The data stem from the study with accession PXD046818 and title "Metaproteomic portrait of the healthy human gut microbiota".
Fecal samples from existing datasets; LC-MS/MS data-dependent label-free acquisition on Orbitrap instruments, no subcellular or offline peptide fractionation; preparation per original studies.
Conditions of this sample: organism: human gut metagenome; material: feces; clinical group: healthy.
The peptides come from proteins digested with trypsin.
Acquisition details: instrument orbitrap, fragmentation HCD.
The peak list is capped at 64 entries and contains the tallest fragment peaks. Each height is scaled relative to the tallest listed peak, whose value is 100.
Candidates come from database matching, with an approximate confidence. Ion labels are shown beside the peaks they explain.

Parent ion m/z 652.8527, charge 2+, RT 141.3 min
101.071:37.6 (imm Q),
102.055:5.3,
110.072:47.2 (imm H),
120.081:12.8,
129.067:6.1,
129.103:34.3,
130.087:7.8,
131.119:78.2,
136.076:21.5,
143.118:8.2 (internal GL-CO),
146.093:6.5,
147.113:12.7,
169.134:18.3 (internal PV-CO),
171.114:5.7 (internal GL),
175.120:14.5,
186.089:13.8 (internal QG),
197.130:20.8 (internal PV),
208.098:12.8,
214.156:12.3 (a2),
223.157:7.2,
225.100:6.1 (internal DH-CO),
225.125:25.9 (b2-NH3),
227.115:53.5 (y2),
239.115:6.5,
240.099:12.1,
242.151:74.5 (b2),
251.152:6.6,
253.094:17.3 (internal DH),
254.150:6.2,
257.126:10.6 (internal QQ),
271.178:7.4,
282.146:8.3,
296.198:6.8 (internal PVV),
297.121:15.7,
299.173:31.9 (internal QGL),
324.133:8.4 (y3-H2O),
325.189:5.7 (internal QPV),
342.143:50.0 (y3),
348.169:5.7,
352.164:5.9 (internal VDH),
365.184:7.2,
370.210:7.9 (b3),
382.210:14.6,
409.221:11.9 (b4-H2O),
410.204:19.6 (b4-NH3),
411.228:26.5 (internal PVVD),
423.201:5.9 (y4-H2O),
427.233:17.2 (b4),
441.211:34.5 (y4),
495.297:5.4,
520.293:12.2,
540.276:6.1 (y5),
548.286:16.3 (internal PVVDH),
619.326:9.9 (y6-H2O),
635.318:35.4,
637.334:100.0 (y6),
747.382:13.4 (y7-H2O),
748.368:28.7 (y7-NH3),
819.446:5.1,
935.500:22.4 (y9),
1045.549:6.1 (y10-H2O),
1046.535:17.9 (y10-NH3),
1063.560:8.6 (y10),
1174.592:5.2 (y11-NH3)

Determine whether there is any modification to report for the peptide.
No reportable modification.

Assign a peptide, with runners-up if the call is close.
LQQGLQPVVDHA
Chance of being right: 99%

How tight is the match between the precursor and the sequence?
Error +1.8 ppm vs. calculated m/z 652.8515.